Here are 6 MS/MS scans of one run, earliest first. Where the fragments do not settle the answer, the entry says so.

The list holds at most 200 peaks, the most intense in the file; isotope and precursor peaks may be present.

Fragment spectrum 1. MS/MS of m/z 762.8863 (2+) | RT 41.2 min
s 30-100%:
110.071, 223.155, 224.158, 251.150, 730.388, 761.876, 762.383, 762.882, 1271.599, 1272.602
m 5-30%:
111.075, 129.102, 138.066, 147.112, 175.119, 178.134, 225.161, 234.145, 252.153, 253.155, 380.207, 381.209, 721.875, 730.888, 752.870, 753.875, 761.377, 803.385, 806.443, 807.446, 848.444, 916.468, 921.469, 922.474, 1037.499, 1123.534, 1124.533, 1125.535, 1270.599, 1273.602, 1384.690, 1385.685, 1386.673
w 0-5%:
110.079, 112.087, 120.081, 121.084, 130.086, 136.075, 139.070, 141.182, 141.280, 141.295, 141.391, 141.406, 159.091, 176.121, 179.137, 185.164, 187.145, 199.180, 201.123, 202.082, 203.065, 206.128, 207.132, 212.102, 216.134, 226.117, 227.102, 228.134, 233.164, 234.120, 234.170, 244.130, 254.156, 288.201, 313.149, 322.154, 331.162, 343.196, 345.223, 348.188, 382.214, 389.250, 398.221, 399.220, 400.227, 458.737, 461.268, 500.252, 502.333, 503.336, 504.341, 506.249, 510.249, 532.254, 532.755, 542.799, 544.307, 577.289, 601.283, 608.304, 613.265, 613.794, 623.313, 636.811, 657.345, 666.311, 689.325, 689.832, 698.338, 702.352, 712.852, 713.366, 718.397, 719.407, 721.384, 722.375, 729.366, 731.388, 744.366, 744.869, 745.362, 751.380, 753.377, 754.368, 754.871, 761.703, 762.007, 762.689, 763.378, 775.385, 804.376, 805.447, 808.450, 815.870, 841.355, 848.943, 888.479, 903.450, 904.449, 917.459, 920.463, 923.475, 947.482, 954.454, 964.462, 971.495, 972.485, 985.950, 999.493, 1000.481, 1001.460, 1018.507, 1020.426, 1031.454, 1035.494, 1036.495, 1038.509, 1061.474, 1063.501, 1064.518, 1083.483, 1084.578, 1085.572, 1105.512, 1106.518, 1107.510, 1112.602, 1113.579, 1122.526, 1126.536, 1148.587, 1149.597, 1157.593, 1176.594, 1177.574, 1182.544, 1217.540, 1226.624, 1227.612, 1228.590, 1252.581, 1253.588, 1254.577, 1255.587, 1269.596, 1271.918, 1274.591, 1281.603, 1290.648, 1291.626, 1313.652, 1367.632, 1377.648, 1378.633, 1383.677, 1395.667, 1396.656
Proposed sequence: WYRAPEIM[Oxidation]LNSK selected as M+1 (prob. 99%)
Peak annotations:
  112.087 immonium R-NH3
  129.102 y1-H2O
  130.086 y1-NH3
  136.075 immonium Y
  147.112 y1
  159.091 immonium W
  216.134 y2-H2O
  234.145 y2
  322.154 a2
  331.162 y3-NH3
  348.188 y3
  458.737 b7++
  461.268 y4
  506.249 b3
  532.254 b8++
  532.755 b8++ isotope
  544.307 y5-CH4SO
  577.289 b4
  608.304 y5
  636.811 b10-H2O++
  689.325 b11++
  689.832 b11++ isotope
  721.384 y6
  730.388 precursor-CH4SO++
  730.888 precursor-CH4SO++ isotope
  731.388 precursor-CH4SO++ 2nd isotope
  753.875 precursor-NH3++
  762.383 precursor++
  762.882 precursor++ isotope
  763.378 precursor++ 2nd isotope
  775.385 a6
  803.385 b6
  916.468 b7
  947.482 y8
  1018.507 y9
  1063.501 b8
  1148.587 a9
  1149.597 a9 isotope
  1157.593 y10-NH3
  1176.594 b9
  1226.624 b10-CH4SO
  1272.602 b10-H2O
  1273.602 b10-H2O isotope
  1290.648 b10
  1377.648 b11

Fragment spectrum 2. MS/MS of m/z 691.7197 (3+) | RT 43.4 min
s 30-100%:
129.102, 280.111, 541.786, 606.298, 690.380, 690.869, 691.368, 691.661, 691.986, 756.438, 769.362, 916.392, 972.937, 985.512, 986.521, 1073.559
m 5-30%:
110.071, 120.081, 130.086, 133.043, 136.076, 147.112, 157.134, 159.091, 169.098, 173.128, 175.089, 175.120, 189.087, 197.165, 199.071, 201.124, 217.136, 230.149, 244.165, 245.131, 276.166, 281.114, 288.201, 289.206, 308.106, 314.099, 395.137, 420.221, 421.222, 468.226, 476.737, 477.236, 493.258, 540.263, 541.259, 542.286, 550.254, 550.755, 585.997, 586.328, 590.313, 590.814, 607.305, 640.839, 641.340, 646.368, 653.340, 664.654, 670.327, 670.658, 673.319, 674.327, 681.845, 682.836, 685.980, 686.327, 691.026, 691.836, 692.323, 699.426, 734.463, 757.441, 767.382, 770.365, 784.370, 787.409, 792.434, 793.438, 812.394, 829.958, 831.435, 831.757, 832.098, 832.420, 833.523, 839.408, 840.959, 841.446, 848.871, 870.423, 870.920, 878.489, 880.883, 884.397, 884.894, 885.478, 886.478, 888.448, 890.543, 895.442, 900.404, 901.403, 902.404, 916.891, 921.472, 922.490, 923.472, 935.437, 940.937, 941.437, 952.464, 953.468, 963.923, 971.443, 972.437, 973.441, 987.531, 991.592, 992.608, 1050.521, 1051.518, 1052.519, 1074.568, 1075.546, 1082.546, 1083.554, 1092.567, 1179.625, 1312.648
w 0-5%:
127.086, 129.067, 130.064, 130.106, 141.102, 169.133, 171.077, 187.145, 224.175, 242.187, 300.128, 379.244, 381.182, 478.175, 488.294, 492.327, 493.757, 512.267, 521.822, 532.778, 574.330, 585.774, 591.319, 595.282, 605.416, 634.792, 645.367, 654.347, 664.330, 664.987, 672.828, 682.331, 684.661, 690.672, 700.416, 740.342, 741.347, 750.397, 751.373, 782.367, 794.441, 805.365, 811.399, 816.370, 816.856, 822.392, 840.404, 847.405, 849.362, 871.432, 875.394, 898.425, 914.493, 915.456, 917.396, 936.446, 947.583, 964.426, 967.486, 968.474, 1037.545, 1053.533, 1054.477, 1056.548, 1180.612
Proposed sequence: KLHIIEVGTPPTGNQPFPK (prob. 99%)
Peak annotations:
  110.071 immonium H
  120.081 immonium F
  129.102 y1-H2O
  130.086 y1-NH3
  130.106 y1-H2O isotope
  147.112 y1
  224.175 b2-H2O
  242.187 b2
  244.165 y2
  379.244 b3
  492.327 b4
  493.258 y9++
  493.757 y9++ isotope
  532.778 y10-H2O++
  541.786 y10++
  542.286 y10++ isotope
  605.416 b5
  787.409 y7
  793.438 b15++
  833.523 b7
  888.448 y8
  890.543 b8
  968.474 y9-NH3
  985.512 y9
  986.521 y9 isotope
  987.531 y9 2nd isotope
  991.592 b9

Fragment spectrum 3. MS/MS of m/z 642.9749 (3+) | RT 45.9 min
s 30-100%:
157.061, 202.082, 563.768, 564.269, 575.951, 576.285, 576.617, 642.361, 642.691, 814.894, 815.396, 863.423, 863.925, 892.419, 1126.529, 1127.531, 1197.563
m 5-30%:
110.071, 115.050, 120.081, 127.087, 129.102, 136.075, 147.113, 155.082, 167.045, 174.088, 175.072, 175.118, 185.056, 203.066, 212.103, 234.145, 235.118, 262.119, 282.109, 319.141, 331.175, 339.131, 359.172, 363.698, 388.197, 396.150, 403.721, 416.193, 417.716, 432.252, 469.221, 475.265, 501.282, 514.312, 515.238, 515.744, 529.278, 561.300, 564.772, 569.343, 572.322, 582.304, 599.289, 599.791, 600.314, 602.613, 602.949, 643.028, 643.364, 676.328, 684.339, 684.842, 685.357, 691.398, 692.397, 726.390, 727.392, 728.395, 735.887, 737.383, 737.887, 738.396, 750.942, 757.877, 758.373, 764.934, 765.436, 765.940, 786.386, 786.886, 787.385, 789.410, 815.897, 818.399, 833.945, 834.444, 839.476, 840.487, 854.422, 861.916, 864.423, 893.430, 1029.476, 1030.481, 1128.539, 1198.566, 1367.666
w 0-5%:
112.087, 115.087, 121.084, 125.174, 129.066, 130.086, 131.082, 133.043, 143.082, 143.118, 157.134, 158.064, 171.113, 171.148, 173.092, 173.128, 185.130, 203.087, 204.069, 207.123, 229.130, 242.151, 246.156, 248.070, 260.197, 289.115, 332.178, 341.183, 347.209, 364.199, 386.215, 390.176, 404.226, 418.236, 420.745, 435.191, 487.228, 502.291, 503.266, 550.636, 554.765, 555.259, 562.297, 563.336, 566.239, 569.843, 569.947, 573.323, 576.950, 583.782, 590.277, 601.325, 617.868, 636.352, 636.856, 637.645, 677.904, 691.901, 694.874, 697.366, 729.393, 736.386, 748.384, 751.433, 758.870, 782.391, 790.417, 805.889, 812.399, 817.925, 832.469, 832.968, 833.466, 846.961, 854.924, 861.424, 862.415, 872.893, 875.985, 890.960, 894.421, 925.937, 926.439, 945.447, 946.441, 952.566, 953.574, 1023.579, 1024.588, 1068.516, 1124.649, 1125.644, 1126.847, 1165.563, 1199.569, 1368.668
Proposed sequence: SNPGGFGIAPHCLDEGTVR (prob. 99%)
Peak annotations:
  110.071 immonium H
  112.087 immonium R-NH3
  115.050 internal-GG
  120.081 immonium F
  121.084 immonium F isotope
  127.087 internal-PG-CO
  143.118 internal-GI-CO
  155.082 internal-PG
  157.134 internal-IA-CO
  171.113 internal-GI
  174.088 a2
  175.118 y1
  185.056 b2-NH3
  185.130 internal-IA
  202.082 b2
  203.087 b2 isotope
  207.123 internal-PH-CO
  212.103 internal-NP
  235.118 internal-PH
  242.151 internal-GIA
  262.119 internal-GGF
  282.109 b3-NH3
  319.141 internal-GGFG
  339.131 b4-NH3
  359.172 internal-PGGF
  396.150 b5-NH3
  416.193 internal-PGGFG
  432.252 y4
  515.238 y9++
  515.744 y9++ isotope
  529.278 internal-PGGFGI
  554.765 y10-H2O++
  555.259 y10-NH3++
  561.300 y5
  563.768 y10++
  564.269 y10++ isotope
  564.772 y10++ 2nd isotope
  566.239 internal-PHCLD
  575.951 y17+++
  576.285 y17+++ isotope
  576.617 y17+++ 2nd isotope
  576.950 y17+++ 3rd isotope
  590.277 y11-H2O++
  599.289 y11++
  599.791 y11++ isotope
  676.328 y6
  684.339 y13++
  684.842 y13++ isotope
  757.877 y14++
  758.373 y14++ isotope
  758.870 y14++ 2nd isotope
  786.386 y15++
  786.886 y15++ isotope
  787.385 y15++ 2nd isotope
  789.410 y7
  790.417 y7 isotope
  805.889 y16-H2O++
  814.894 y16++
  815.396 y16++ isotope
  815.897 y16++ 2nd isotope
  854.422 y17-H2O++
  854.924 y17-H2O++ isotope
  863.423 y17++
  863.925 y17++ isotope
  864.423 y17++ 2nd isotope
  892.419 y8
  893.430 y8 isotope
  1029.476 y9
  1030.481 y9 isotope
  1126.529 y10
  1127.531 y10 isotope
  1128.539 y10 2nd isotope
  1197.563 y11
  1198.566 y11 isotope
  1199.569 y11 2nd isotope
  1367.666 y13
  1368.668 y13 isotope

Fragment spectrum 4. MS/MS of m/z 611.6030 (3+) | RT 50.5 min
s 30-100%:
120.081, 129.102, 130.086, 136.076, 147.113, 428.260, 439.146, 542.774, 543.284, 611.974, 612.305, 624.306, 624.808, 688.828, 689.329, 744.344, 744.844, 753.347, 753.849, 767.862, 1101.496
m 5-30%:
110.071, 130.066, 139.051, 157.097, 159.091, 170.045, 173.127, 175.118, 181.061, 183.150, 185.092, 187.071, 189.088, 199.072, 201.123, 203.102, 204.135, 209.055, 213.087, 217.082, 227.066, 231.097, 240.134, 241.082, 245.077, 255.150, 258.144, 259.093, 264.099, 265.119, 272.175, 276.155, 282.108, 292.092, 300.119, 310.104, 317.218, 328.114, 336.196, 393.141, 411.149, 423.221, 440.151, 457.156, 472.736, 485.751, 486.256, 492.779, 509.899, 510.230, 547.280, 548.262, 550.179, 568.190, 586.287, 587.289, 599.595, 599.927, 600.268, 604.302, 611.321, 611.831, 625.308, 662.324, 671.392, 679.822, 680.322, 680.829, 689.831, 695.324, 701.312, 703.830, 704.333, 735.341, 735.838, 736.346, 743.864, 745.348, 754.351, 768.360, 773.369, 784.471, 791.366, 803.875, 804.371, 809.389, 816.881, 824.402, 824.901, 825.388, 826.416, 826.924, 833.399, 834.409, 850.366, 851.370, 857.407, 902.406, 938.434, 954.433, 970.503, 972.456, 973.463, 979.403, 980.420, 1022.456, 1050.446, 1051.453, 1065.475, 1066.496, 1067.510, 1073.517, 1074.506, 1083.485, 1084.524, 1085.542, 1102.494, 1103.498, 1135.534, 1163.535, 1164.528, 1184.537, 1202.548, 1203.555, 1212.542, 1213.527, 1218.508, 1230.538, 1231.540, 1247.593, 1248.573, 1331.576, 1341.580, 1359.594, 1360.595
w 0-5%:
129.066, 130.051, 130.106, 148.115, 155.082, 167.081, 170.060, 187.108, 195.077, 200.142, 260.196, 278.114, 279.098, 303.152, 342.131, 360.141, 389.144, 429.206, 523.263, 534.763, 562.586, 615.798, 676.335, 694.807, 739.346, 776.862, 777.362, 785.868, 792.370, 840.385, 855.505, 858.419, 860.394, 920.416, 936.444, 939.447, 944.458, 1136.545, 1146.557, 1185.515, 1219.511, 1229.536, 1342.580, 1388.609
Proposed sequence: ED[Dehydrated]TEEYNLRDYFEK (prob. 50%); E[Dehydrated]DTEEYNLRDYFEK (prob. 40%)
Localization is not certain.
Peak annotations for the leading candidate:
  120.081 immonium F
  129.102 y1-H2O
  130.066 y2-NH3++
  130.086 y1-NH3
  136.076 immonium Y
  147.113 y1
  148.115 y1 isotope
  199.072 a2
  203.102 internal-TE-CO
  209.055 b2-H2O
  213.087 internal-TE-H2O
  227.066 b2
  231.097 internal-TE
  241.082 internal-EE-H2O
  258.144 y2-H2O
  259.093 internal-EE
  276.155 y2
  278.114 internal-YN
  279.098 internal-DY
  300.119 a3
  310.104 b3-H2O
  328.114 b3
  342.131 internal-TEE-H2O
  360.141 internal-TEE
  423.221 y3
  429.206 y6++
  439.146 b4-H2O
  440.151 b4-H2O isotope
  457.156 b4
  485.751 y7++
  486.256 y7++ isotope
  542.774 y8++
  568.190 b5-H2O
  586.287 y4
  587.289 y4 isotope
  615.798 y9-NH3++
  624.306 y9++
  624.808 y9++ isotope
  625.308 y9++ 2nd isotope
  679.822 y10-H2O++
  680.322 y10-H2O++ isotope
  680.829 y10-H2O++ 2nd isotope
  688.828 y10++
  689.329 y10++ isotope
  689.831 y10++ 2nd isotope
  701.312 y5
  744.344 y11-H2O++
  744.844 y11-H2O++ isotope
  745.348 y11-H2O++ 2nd isotope
  753.347 y11++
  753.849 y11++ isotope
  754.351 y11++ 2nd isotope
  803.875 y12++
  804.371 y12++ isotope
  840.385 y6-NH3
  857.407 y6
  970.503 y7
  1067.510 y8-NH3
  1247.593 y9

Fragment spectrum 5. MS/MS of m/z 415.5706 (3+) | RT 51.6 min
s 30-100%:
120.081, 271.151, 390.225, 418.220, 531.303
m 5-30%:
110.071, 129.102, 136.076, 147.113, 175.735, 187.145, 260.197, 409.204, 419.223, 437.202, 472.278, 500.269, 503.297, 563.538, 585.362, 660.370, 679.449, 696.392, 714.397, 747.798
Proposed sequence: RNFLELT[Dehydrated]ELK (prob. 65%); RNFLELTE[Dehydrated]LK (prob. 25%)
Localization is not certain.
Peak annotations for the leading candidate:
  120.081 immonium F
  129.102 y1-H2O
  147.113 y1
  260.197 y2
  271.151 b2
  390.225 a3
  418.220 b3
  419.223 b3 isotope
  472.278 y4
  531.303 b4
  585.362 y5
  696.392 y6-H2O
  714.397 y6

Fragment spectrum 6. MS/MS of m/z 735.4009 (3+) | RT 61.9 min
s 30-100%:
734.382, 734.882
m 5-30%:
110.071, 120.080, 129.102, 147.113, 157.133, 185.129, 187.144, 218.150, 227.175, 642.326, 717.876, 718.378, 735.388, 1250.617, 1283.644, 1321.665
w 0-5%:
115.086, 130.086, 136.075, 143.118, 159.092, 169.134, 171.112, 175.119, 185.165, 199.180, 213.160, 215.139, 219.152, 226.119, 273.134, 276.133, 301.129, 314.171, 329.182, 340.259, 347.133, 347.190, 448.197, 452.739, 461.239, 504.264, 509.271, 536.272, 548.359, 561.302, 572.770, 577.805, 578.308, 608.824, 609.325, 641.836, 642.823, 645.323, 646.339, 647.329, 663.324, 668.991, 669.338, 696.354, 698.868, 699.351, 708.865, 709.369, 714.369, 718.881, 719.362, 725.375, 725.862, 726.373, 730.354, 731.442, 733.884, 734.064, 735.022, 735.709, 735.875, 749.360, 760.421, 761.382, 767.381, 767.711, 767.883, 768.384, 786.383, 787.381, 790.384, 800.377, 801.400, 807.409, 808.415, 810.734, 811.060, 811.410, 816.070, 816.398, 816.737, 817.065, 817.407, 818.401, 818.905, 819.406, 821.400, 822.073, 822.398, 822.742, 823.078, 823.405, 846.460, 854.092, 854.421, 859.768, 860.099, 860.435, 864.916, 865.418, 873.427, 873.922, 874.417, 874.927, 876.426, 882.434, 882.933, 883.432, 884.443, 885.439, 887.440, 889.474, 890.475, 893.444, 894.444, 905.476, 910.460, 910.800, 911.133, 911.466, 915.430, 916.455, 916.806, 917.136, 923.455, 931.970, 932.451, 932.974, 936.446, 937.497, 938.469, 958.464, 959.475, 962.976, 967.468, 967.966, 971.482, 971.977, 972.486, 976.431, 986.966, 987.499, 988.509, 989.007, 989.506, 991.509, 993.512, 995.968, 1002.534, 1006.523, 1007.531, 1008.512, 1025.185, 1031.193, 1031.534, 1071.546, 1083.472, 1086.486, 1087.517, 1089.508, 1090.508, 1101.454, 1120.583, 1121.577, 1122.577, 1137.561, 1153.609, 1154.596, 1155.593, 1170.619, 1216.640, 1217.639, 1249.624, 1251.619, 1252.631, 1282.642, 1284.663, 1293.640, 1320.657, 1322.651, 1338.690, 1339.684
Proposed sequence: LLLVQTGSSSPC[Carbamidomethyl]LDLSRLDK selected as M+2 (prob. 90%)
Peak annotations:
  129.102 y1-H2O
  130.086 y1-NH3
  147.113 y1
  199.180 a2
  227.175 b2
  340.259 b3
  608.824 y10++
  609.325 y10++ isotope
  730.354 y13-H2O++
  731.442 y6
  767.883 y14++
  768.384 y14++ isotope
  818.401 y15++
  818.905 y15++ isotope
  819.406 y15++ 2nd isotope
  846.460 y7
  873.427 y16-H2O++
  873.922 y16-NH3++
  874.417 y16-NH3++ isotope
  874.927 y16-NH3++ 2nd isotope
  882.434 y16++
  882.933 y16++ isotope
  883.432 y16++ 2nd isotope
  905.476 b17-H2O++
  923.455 y17-NH3++
  931.970 y17++
  988.509 y18++
  989.007 y18++ isotope
  989.506 y18++ 2nd isotope
  1216.640 y10
  1217.639 y10 isotope
  1338.690 b13-H2O
  1339.684 b13-NH3

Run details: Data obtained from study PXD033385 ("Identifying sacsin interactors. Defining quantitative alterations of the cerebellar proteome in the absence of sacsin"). The study's record names Homo sapiens and Mus musculus. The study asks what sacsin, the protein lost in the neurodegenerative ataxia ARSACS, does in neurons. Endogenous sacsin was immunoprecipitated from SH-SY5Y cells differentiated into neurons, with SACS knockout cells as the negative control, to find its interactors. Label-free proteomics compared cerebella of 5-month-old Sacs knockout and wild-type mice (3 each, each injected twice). The sample: strain: C57BL/6; material: cerebellum; genotype: wild type; extract: whole tissue lysate (8 M urea); method: Orbitrap Exploris 480. Digestion was done with trypsin. Fragmentation mode: HCD.